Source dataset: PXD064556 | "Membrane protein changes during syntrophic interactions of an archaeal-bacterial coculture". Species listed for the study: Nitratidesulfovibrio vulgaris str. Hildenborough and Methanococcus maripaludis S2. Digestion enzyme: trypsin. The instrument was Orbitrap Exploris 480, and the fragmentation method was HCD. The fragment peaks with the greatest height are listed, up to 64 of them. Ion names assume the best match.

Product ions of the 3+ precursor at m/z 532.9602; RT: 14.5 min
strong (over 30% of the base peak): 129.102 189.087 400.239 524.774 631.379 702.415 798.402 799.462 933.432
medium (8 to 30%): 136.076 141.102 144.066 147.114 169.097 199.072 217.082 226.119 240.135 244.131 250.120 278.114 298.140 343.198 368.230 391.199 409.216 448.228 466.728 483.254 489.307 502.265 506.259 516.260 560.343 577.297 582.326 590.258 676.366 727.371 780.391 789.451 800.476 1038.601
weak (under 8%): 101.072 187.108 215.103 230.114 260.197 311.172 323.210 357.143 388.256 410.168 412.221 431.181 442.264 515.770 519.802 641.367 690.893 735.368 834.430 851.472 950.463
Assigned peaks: 147.11 = y1; 260.20 = y2; 388.26 = y3; 489.31 = y4; 560.34 = y5; 631.38 = y6; 702.42 = y7; 799.46 = y8; 400.24 = y8++; 1038.60 = y11; 519.80 = y11++; 641.37 = y13++; 690.89 = y14++; 217.08 = b2; 431.18 = b4; 727.37 = b7; 798.40 = b8; 448.23 = b9++; 129.10 = y1-H2O; 343.20 = y7-NH3++; 199.07 = b2-H2O; 298.14 = b3-H2O; 780.39 = b8-H2O; 189.09 = a2; 141.10 = int PA-CO; 169.10 = int PA; 187.11 = int VD-CO; 215.10 = int VD; 230.11 = int TQ; 240.14 = int PAA; 244.13 = int DK; 311.17 = int AAPA; 368.23 = int KPAA; 412.22 = int DKPA; 101.07 = immonium Q
Plausible peptides:
  DTVDKPAAPAAATQLK, 99%
Error: +4.3 ppm
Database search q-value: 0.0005
Organism: Methanococcus maripaludis
Cleavage: one end was not made by the enzyme